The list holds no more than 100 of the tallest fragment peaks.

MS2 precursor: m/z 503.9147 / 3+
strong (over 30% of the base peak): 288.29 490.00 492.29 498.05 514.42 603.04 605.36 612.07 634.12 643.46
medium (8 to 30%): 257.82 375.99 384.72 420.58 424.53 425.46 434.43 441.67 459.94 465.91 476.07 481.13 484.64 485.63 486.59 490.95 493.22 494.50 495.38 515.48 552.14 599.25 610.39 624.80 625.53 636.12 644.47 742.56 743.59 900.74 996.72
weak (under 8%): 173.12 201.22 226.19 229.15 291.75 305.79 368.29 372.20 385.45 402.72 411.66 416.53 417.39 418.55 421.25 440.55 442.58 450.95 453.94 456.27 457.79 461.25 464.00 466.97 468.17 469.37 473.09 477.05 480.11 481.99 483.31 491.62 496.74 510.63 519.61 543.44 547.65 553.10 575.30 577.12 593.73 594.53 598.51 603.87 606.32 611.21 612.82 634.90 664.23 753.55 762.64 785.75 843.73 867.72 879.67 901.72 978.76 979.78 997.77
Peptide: DKNDHGTVEPEIR [very high]
Molecular formula: C62H100N20O24 | Explained intensity: 43% | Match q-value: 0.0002
Identified fragments:
288.29 y2 +IR
417.39 y3 +E
514.42 y4 +P
257.82 y4++
643.46 y5 +E
742.56 y6 +V
900.74 y8 +GT
450.95 y8++
634.12 y11++ +NDH
465.91 y12+++ +K
610.39 b5
384.72 b7++ +GT
434.43 b8++ +V
996.72 b9 +E
612.07 b11++ +PE
375.99 b7-H2O++
490.00 b9-H2O++
603.04 b11-H2O++
498.05 parent-H2O+++
515.48 y4 isotope
611.21 b5 isotope
644.47 y5 isotope
901.72 y8 isotope
997.77 b9 isotope

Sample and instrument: The sample under study is from Selaginella moellendorffii. Sample details: run type: fraction series; material: green tissue; extract: native protein extract, size exclusion chromatography; fraction: SEC fraction 03. Enzyme: trypsin. These spectra were measured on Orbitrap Fusion Lumos. Expect fragment mass errors of up to 0.5 m/z.